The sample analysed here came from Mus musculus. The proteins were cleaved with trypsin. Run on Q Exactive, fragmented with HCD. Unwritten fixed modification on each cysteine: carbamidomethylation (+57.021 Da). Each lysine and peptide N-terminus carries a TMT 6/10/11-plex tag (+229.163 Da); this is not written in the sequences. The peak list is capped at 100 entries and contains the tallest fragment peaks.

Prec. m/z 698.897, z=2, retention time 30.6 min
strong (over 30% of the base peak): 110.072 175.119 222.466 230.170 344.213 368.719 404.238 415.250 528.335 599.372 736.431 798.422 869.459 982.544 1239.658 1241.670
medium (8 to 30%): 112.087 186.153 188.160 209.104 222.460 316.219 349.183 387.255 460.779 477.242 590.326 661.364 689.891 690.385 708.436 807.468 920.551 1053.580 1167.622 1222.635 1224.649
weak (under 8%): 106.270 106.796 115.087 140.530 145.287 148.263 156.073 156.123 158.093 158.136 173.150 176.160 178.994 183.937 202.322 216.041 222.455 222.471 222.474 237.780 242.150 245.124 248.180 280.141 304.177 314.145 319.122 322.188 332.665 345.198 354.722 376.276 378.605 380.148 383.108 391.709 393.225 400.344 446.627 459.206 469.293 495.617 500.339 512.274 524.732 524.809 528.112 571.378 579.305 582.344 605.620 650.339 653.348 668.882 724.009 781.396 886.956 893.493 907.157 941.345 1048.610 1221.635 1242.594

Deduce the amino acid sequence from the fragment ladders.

The neutral mass is 1395.779 Da for the 2+ precursor at m/z 698.897.

Start at 19.018 (water plus a proton) and follow the y series from the C-terminus:
y1 175.119: +156.101 = R
y3 349.183: +174.064 = tentatively S + S
y4 477.242: +128.059 = Q
y5 590.326: +113.084 = L/I
y6 661.364: +71.038 = A
y7 798.422: +137.058 = H
y8 869.459: +71.037 = A
y9 982.544: +113.085 = L/I
y10 1053.580: +71.036 = A
From the last y ion to the intact peptide (MH+): 343.21 = N with the terminal +229.16

b series, N-terminal end first, starting from the mass of a proton (1.007):
b1 344.213: +343.206 = N with the terminal +229.16
b2 415.250: +71.037 = A
b3 528.335: +113.085 = L/I
b4 599.372: +71.037 = A
b5 736.431: +137.059 = H
b6 807.468: +71.037 = A
b7 920.551: +113.083 = L/I
b8 1048.610: +128.059 = Q
Remainder from the last b ion to MH+ minus water: 330.17 = a gap, not read here

Putting the steps together: NALAHALQ<gap 174.064>R. This is not a full sequence. Each L may be isoleucine.

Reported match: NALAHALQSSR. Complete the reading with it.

- SS: calculated 174.064, observed 174.064
Whole peptide: calculated 1395.779 Da, measured 1395.779.

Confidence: 99%
Peak labels:
b4+	599.372
tag ion	230.170
b2+	415.250
H immonium	110.072
b6++	404.238
b5++	368.719
b3+	528.335
b1+	344.213
y8+	869.459
y7+	798.422
y1+	175.119
b5+	736.431
y9+	982.544
a2+	387.255
precursor-NH3++	690.385
y6+	661.364
y10+	1053.580
b7++	460.779
b6+	807.468
precursor-H2O++	689.891
y5+	590.326
a1+	316.219
b7+	920.551
a5+	708.436
int(AH)	209.104
y3+	349.183
R-NH3 immonium	112.087
y4+	477.242
int(ALAH)	393.225
int(AHA)	280.141
y1-NH3+	158.093
a4+	571.378
a3+	500.339
int(LAH)	322.188
b8+	1048.610
y7-NH3+	781.396
y2-NH3+	245.124
int(LQ)	242.150
b8++	524.809
b4-NH3+	582.344